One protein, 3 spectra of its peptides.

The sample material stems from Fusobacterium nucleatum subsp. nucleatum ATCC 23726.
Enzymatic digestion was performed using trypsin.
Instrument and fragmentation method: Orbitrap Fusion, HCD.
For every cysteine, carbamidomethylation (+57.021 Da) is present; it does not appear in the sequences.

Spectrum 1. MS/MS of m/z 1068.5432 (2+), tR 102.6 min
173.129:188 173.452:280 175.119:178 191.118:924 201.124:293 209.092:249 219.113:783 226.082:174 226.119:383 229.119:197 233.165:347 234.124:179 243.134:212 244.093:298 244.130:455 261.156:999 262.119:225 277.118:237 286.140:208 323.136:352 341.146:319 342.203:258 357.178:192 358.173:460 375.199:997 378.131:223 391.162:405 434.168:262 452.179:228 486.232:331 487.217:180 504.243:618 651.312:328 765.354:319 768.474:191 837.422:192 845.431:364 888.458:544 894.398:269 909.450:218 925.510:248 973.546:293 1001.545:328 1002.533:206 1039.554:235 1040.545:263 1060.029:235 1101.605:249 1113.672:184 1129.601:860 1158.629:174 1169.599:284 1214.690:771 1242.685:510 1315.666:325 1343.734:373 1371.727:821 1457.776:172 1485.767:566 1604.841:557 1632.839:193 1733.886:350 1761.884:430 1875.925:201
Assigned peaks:
y2 +NK	261.16
y3 +N	375.20
y5 +FE	651.31
y6 +N	765.35
y7 +E	894.40
y14++	845.43
b2 +AF	219.11
b5 +LDG	504.24
b8 +IDR	888.46
b9 +I	1001.55
b10 +Q	1129.60
b11 +I	1242.69
b12 +E	1371.73
b13 +N	1485.77
b14 +F	1632.84
b15 +E	1761.88
b16 +N	1875.93
y2-NH3	244.13
y3-NH3	358.17
y4-NH3	487.22
b5-H2O	486.23
a2	191.12
a9	973.55
a10	1101.61
a11	1214.69
a12	1343.73
a13	1457.78
a14	1604.84
a15	1733.89
precursor-NH3++	1060.03
internal LD-CO	201.12
internal EN-H2O	226.08
internal LD	229.12
internal NF-CO	234.12
internal IE	243.13
internal EN	244.09
internal NF	262.12
internal FE	277.12
internal LDG	286.14
internal IEN	357.18
internal ENF	391.16
Plausible peptides:
#1 AFLDGIDRIQIENFENNK [99%]

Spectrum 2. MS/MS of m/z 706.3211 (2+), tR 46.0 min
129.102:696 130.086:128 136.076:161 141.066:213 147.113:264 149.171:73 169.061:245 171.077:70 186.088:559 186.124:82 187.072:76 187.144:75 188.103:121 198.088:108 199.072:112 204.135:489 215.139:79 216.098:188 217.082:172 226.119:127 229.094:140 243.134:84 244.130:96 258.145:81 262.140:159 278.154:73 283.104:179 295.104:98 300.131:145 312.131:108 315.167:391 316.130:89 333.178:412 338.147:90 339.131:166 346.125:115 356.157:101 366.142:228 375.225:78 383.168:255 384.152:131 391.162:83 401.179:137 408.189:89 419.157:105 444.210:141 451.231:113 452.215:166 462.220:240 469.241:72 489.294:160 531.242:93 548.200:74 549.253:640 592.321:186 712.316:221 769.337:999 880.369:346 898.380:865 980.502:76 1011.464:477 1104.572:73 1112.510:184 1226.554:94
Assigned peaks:
y1 +K	147.11
y2 +G	204.14
y3 +E	333.18
y4 +E	462.22
y5 +S	549.25
y6 +Y	712.32
y7 +G	769.34
y8 +E	898.38
y9 +L	1011.46
y10 +T	1112.51
y11 +N	1226.55
b2 +AN	186.09
b3 +N	300.13
b4 +T	401.18
y1-H2O	129.10
y1-NH3	130.09
y2-H2O	186.12
y3-H2O	315.17
y4-H2O	444.21
y5-H2O	531.24
y8-H2O	880.37
b2-NH3	169.06
b3-NH3	283.10
b4-H2O	383.17
b4-NH3	384.15
internal EG	187.07
internal TL-CO	187.14
internal NT-CO	188.10
internal NT-H2O	198.09
internal SE-H2O	199.07
internal TL	215.14
internal NT	216.10
internal SE	217.08
internal NN	229.09
internal LE	243.13
internal SEE	346.13
Y immonium	136.08
Plausible peptides:
#1 ANNTLEGYSEEGK [99%]

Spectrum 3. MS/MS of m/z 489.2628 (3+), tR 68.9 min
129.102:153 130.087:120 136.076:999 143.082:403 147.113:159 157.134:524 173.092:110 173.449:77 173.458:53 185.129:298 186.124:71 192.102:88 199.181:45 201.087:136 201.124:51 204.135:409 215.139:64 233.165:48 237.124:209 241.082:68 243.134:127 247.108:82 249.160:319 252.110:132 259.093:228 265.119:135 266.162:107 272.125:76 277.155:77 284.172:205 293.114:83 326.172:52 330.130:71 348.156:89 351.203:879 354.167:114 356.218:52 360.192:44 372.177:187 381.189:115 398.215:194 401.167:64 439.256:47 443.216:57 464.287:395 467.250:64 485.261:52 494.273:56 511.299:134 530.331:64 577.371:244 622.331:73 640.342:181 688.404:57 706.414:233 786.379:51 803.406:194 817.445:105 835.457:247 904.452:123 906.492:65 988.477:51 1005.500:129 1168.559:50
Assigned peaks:
y1 +K	147.11
y2 +H	284.17
y3 +N	398.22
y4 +I	511.30
y5 +E	640.34
y6 +Y	803.41
y7 +T	904.45
y8 +T	1005.50
y9 +Y	1168.56
b2 +LA	185.13
y1-H2O	129.10
y1-NH3	130.09
y2-H2O	266.16
y3-NH3	381.19
y4-NH3	494.27
y5-H2O	622.33
y6-NH3	786.38
y8-NH3	988.48
a2	157.13
Y immonium	136.08
Plausible peptides:
#1 LALYTTYEINHK [99%]
Probably co-isolated: AAEEIIFGK [z=2] - b2 143.08, y2 204.14, b3 272.13, y3 351.20, b4 401.17, y4 464.29, y5 577.37, y6 706.41, y7 835.46, y8 906.49

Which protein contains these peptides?
MORN repeat protein (HMPREF0397_1393, D5RDV8).

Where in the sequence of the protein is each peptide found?
ANNTLEGYSEEGK (60-72), AFLDGIDRIQIENFENNK (151-168), LALYTTYEINHK (169-180).

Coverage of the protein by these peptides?
Of the 281 residues in the protein, the peptides cover 43, or 15%.